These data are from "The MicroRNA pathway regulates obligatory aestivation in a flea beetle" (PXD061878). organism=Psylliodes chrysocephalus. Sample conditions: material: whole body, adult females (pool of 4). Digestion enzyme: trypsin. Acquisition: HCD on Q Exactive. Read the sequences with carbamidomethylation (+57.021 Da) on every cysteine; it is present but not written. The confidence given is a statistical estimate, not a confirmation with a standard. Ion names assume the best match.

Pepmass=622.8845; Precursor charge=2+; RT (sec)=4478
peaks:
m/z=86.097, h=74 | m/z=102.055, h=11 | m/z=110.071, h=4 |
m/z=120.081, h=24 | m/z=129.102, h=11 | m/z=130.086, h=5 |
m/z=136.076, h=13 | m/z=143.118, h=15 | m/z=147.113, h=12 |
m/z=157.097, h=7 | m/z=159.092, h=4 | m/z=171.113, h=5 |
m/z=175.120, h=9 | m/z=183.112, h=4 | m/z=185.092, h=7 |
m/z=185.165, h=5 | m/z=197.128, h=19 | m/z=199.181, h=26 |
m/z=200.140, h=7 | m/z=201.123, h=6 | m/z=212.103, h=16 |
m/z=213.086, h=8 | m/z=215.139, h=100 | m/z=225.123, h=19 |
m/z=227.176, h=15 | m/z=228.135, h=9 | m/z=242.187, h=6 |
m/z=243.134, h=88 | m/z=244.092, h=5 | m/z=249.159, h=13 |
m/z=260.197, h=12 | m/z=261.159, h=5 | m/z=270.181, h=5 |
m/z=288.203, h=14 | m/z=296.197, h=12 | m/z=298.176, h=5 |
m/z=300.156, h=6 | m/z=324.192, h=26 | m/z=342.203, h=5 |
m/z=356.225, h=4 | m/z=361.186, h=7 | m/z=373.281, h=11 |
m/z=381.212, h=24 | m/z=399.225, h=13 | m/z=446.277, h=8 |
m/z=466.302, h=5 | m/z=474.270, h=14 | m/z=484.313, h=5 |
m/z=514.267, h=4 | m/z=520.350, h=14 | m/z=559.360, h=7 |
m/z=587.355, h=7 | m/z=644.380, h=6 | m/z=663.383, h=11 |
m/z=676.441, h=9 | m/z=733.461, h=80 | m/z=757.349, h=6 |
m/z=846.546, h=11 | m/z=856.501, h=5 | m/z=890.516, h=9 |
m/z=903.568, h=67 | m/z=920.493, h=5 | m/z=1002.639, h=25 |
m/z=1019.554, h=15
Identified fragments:
y1	147.113
y2	260.197
y3	373.281
y4	520.350
y6	676.441
y7	733.461
y8	846.546
y9	903.568
y10	1002.639
b2	243.134
b3	342.203
b4	399.225
y1-H2O	129.102
y1-NH3	130.086
y2-H2O	242.187
b2-H2O	225.123
b3-H2O	324.192
b4-H2O	381.212
a1	102.055
a2	215.139
int. GI-CO	143.118
int. VG	157.097
int. GI	171.113
int. LL-CO	199.181
int. LL	227.176
int. GIG	228.135
int. FL	261.159
int. LVG	270.181
int. GGVF	361.186
L/I immonium	86.097
F immonium	120.081
Likeliest peptide: ELVGIGGVFLLK
Certainty: 99%
Could also be: none found
Precursor mass error: +0.4 ppm; Intensity explained: 74%; Bond coverage: 9 of 11; Source protein: DUF1907 domain-containing protein (PSYICH_LOCUS12050, A0A9P0D0Y3); Taxon: Psylliodes chrysocephalus; Measured neutral mass: 1243.754 Da; Residues the ladder does not order: E1-L2, G7-V8